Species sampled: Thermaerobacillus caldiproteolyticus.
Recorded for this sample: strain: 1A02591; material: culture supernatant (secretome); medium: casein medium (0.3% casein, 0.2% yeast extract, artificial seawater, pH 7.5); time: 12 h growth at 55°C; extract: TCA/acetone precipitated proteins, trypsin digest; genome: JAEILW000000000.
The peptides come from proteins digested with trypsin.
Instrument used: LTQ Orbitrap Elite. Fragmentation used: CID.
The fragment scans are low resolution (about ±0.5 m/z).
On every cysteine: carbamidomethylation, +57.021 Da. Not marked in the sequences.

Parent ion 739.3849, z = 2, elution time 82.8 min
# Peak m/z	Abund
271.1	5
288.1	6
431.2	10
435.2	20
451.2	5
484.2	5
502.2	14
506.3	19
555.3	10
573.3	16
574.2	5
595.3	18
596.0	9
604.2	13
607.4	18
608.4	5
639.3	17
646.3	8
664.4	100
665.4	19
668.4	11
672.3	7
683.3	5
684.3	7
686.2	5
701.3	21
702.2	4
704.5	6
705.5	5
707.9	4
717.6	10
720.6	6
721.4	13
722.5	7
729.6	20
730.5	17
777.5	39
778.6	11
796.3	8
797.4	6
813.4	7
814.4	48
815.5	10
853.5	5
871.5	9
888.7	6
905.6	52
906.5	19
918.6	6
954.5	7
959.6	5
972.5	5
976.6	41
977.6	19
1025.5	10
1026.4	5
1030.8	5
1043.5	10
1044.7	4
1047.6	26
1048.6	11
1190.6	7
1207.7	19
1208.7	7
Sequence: AAGACAAQLGTAFLR
Confidence in the match: 0.99
Elemental formula: C63H104N20O19S | Monoisotopic mass: 1476.7507 Da | Explained intensity: 80% | Cleavages seen: 11 of 14 | From protein: Probable nitronate monooxygenase (HNR31_002950, A0A7V9Z8S3) | Protein positions: 222-236 | Precursor neutral mass: 1476.755 Da | Cleavage: one end was not made by the enzyme | Order taken from the database: G3-A4, L14-R15
Identified fragments: 288.1 = y2, 435.2 = y3, 506.3 = y4, 607.4 = y5, 664.4 = y6, 777.5 = y7, 905.6 = y8, 976.6 = y9, 1047.6 = y10, 1207.7 = y11, 668.4 = y13++, 271.1 = b4, 431.2 = b5, 502.2 = b6, 573.3 = b7, 701.3 = b8, 814.4 = b9, 871.5 = b10, 972.5 = b11, 1043.5 = b12, 1190.6 = b13, 646.3 = y6-H2O, 959.6 = y9-NH3, 595.3 = y11-H2O++, 484.2 = b6-H2O, 555.3 = b7-H2O, 683.3 = b8-H2O, 684.3 = b8-NH3, 796.3 = b9-H2O, 853.5 = b10-H2O, 954.5 = b11-H2O, 1025.5 = b12-H2O, 574.2 = b7 isotope, 608.4 = y5 isotope, 665.4 = y6 isotope, 702.2 = b8 isotope, 778.6 = y7 isotope, 815.5 = b9 isotope, 906.5 = y8 isotope, 977.6 = y9 isotope, 1044.7 = b12 isotope, 1048.6 = y10 isotope, 1208.7 = y11 isotope